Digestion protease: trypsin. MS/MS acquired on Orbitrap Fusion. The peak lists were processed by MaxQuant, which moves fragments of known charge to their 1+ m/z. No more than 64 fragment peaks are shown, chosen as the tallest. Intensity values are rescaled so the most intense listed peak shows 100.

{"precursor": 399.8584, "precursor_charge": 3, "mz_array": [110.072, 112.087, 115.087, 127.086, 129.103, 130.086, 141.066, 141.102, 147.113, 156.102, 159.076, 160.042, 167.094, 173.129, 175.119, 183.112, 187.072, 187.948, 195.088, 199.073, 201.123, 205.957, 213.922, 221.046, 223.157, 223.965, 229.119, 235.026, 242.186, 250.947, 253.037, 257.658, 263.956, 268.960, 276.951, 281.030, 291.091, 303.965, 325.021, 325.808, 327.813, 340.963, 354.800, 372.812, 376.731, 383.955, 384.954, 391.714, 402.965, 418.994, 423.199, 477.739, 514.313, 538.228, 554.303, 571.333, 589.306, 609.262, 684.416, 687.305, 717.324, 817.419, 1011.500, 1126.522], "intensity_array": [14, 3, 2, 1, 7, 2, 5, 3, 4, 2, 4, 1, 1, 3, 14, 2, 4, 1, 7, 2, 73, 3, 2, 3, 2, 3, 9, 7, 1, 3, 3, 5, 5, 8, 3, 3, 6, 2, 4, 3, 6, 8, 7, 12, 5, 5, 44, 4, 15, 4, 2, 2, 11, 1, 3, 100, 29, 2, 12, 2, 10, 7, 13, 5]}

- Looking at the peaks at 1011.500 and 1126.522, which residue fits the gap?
  A gap of 115.022 fits aspartate (D), residue mass 115.027.

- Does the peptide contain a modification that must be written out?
  Negative.

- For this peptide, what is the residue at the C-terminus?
  Arginine, symbol R.

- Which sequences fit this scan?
  #1 ADGHIDERER (confident, 99%)

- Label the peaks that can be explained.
  m/z 175.119: y_1 +R
m/z 589.306: y_4 +ERE
m/z 817.419: y_6 +ID
m/z 477.739: y_7²⁺ +H
m/z 1011.500: y_8 +G
m/z 1126.522: y_9 +D
m/z 187.072: b_2 +AD
m/z 609.262: b_6
m/z 687.305: y_5-NH3
m/z 159.076: a_2
m/z 110.072: Imm-H
m/z 112.087: Imm-R-NH3